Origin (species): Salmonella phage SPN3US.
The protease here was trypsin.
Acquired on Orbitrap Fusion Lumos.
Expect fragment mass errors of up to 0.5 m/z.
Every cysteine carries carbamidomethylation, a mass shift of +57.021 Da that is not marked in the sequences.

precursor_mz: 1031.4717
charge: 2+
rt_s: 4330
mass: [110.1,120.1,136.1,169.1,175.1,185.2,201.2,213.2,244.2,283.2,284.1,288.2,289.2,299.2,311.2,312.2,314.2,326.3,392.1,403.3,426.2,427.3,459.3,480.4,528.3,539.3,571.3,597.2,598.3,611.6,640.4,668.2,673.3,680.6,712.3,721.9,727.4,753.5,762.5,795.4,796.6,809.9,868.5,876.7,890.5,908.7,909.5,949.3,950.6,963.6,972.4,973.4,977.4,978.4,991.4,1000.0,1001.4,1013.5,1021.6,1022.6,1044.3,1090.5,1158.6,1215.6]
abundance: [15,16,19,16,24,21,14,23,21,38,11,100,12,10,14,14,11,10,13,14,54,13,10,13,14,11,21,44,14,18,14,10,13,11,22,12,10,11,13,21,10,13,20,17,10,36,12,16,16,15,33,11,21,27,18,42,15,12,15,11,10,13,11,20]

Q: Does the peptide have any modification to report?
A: Reportable modification: yes; oxidation on M11.

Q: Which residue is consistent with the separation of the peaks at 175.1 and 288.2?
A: Gap of 113.1 observed, consistent with residue mass 113.1 for leucine or isoleucine (L/I).

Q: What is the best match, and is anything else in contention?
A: FYDIDEGHILM(+15.99)DGHDLR
Confidence: 99%

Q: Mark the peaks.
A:
m/z 175.1: y1
m/z 288.2: y2
m/z 403.3: y3
m/z 597.2: y5
m/z 712.3: y6
m/z 972.4: y8
m/z 640.4: y11^2
m/z 762.5: y13^2
m/z 876.7: y15^2
m/z 311.2: b2
m/z 426.2: b3
m/z 539.3: b4
m/z 977.4: b8
m/z 1090.5: b9
m/z 283.2: a2
m/z 110.1: immonium H
m/z 136.1: immonium Y
m/z 427.3: b3 iso1
m/z 598.3: y5 iso1
m/z 973.4: y8 iso1